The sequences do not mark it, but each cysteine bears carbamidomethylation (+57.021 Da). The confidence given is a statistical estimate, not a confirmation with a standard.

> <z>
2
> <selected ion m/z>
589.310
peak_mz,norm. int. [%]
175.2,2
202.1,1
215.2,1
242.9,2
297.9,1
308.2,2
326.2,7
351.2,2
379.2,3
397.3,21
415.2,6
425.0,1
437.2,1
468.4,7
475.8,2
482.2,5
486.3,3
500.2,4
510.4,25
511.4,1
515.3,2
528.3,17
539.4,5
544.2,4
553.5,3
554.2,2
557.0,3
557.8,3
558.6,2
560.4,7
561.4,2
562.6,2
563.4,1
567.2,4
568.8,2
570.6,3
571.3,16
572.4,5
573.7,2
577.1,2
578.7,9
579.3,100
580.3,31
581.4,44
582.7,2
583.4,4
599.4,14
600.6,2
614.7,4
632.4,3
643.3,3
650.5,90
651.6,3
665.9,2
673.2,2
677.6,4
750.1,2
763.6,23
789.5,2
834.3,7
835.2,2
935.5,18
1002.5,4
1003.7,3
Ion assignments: 482.2 y4, 579.3 y5 +P, 650.5 y6 +A, 763.6 y7 +L, 935.5 y9 +TA, 468.4 y9^2+, 415.2 b4, 528.3 b5 +L, 599.4 b6 +A, 326.2 b3-H2O, 397.3 b4-H2O, 510.4 b5-H2O, 571.3 a6, 511.4 b5-H2O M+1, 600.6 b6 M+1, 651.6 y6 M+1
Peptide candidates: {"EITALAPSTMK(+15.99)": "confident"}
Chemical formula: C50H88N12O18S
Calculated mass: 1176.6060 Da
Intensity explained: 63%
Cleavages seen: 5 of 10
Neutral mass: 1176.605 Da
Stretches of unproven order: E1-I2, T3-A4, S8-K11

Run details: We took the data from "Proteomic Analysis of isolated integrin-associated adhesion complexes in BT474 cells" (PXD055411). organism=Homo sapiens. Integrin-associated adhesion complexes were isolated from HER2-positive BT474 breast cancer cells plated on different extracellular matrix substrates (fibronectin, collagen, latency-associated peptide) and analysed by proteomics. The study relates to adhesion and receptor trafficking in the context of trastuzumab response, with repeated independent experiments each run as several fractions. Experimental condition: strain: BT474; material: isolated integrin-associated adhesion complexes. MS/MS acquired on LTQ FT. MS2 resolution: low (0.5 m/z tolerance).